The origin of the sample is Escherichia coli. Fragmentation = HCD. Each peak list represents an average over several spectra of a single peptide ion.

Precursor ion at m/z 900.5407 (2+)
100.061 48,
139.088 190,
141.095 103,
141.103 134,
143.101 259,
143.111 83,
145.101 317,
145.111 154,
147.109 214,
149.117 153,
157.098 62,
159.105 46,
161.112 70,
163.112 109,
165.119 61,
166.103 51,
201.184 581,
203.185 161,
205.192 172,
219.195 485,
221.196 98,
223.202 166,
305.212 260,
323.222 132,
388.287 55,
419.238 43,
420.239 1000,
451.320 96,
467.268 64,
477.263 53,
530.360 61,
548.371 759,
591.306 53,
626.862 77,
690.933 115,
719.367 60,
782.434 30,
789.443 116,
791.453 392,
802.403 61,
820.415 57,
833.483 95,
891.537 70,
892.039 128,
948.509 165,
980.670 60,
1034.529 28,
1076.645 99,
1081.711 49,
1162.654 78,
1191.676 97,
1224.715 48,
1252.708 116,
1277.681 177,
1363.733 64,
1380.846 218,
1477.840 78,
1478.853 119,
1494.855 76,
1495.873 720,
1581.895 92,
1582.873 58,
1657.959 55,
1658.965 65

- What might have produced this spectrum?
  (+304.21)-N(+0.98)GNQTK(+304.21)PK(+304.21) - very strong, 99%

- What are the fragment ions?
  tag ion (305.212) | b1 (420.239) | y1 (451.320) | b2 (477.263) | y2-H2O (530.360) | y2 (548.371) | b3 (591.306) | b6^2 (626.862) | y7^2 (690.933) | b4 (719.367) | b5-H2O (802.403) | b5 (820.415) | precursor-H2O^2 (891.537) | precursor-NH3^2 (892.039) | y3 (980.670) | y4 (1081.711) | a6 (1224.715) | b6 (1252.708) | y7 (1380.846)

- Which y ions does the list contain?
  y1, y2, y3, y4 and y7.